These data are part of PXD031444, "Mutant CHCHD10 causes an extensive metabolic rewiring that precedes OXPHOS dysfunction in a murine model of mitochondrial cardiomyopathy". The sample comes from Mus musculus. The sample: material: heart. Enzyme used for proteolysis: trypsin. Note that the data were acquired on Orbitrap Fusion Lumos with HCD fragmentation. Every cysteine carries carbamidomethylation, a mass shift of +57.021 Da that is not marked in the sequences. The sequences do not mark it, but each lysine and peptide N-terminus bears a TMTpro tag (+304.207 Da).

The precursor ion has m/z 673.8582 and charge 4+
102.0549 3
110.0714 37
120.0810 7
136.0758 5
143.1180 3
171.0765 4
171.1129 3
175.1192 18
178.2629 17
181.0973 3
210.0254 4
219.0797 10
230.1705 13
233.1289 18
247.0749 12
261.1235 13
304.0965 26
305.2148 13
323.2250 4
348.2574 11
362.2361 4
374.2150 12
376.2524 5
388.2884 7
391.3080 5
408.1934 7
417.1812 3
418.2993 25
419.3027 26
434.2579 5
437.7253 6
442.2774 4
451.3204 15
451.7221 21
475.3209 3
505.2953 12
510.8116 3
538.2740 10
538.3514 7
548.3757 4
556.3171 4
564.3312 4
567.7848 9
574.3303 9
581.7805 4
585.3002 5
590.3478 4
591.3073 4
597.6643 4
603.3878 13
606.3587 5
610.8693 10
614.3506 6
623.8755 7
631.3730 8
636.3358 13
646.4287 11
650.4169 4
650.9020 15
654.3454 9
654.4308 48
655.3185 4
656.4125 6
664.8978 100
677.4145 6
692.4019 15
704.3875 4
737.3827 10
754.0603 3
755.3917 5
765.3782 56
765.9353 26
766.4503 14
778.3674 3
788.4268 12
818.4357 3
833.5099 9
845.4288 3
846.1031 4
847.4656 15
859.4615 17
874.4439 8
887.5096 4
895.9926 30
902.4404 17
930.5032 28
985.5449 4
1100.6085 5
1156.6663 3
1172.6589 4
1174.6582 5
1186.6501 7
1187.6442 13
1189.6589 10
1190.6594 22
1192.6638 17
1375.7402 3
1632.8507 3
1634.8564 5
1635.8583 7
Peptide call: EAMEHPYFYTVVKDQAR, firm
PTMs: only the fixed ones
Chemical formula: C110[13C]14H188N26[15N]4O34S
Error: +2.3 ppm
Share of listed intensity explained: 32%
Bonds covered: 12 of 16
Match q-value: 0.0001
Protein: Casein kinase II subunit alpha (Csnk2a1, Q60737)
Residues whose order the peaks leave open: T10-V11, V12-D14, Q15-A16
Identified fragments:
175.12	y1
374.22	y3
510.81	y6²⁺
610.87	y8²⁺
692.40	y9²⁺
765.94	y10²⁺
847.47	y11²⁺
895.99	y12²⁺
597.66	y12³⁺
434.26	b1
505.30	b2
636.34	b3
765.38	b4
902.44	b5
451.72	b5²⁺
581.78	b7²⁺
655.32	b8²⁺
778.37	b10-H2O²⁺
737.38	a4
874.44	a5
408.19	int PYF
102.05	imm(E)
110.07	imm(H)
120.08	imm(F)
136.08	imm(Y)
305.21	whole tag